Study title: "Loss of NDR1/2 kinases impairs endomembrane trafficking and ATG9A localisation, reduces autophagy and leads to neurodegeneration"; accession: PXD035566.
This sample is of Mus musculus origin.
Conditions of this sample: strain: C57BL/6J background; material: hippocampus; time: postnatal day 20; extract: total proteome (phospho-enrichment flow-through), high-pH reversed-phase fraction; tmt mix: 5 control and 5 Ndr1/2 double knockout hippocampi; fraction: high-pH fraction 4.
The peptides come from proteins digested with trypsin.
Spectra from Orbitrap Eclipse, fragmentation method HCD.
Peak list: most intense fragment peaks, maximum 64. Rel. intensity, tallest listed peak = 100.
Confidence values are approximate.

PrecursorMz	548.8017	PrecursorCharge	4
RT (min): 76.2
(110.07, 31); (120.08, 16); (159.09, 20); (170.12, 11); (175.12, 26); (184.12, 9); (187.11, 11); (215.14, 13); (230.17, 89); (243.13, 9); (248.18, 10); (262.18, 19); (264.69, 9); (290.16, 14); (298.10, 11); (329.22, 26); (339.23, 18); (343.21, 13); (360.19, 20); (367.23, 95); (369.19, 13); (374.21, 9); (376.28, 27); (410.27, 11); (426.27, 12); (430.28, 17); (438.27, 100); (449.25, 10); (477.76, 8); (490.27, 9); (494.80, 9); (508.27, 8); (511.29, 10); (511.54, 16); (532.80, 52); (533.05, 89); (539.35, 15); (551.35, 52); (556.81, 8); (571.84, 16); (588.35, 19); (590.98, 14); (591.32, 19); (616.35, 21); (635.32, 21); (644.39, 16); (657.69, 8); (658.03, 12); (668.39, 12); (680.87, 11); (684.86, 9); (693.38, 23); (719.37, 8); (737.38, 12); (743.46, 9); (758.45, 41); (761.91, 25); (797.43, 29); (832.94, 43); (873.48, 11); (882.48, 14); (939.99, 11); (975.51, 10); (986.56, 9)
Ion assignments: 376.28 (y1 +K(+229.16)), 430.28 (y5++), 494.80 (y6++ +E), 616.35 (y8++ +GW), 680.87 (y9++ +E), 343.21 (b4++), 644.39 (y3-NH3), 743.46 (y4-NH3), 426.27 (b2-NH3), 539.35 (b3-NH3), 668.39 (b4-NH3), 532.80 (precursor-CH4SO++++), 159.09 (Imm-W), 230.17 (cleaved tag), 533.05 (precursor-CH4SO++++ isotope)
Candidate peptides:
* (+229.16)-RGLEM(+15.99)EGWEVVERK(+229.16)	good
Mods: a TMT 6/10/11-plex tag on the N-terminus, oxidation on M5 and a TMT 6/10/11-plex tag on K14
Molecular formula: C90[13C]8H160N24[15N]2O28S
Monoisotopic mass: 2191.1825 Da
Mass error: -2.2 ppm
Share of listed intensity explained: 30%
Backbone bonds with an ion: 6 of 13
Organism: Mus musculus
Precursor neutral mass: 2191.178 Da
Order not fixed by the main ion series: R1-E4, G7-W8, V10-R13
Probable co-eluting peptide: (+229.16)-HALLEADVAAHQDRIDGITIQAR (5+), giving 175.12 (y1), 374.21 (y3), 438.27 (b2), 551.35 (b3), 588.35 (y5), 758.45 (y7), 873.48 (y8), 986.56 (y9)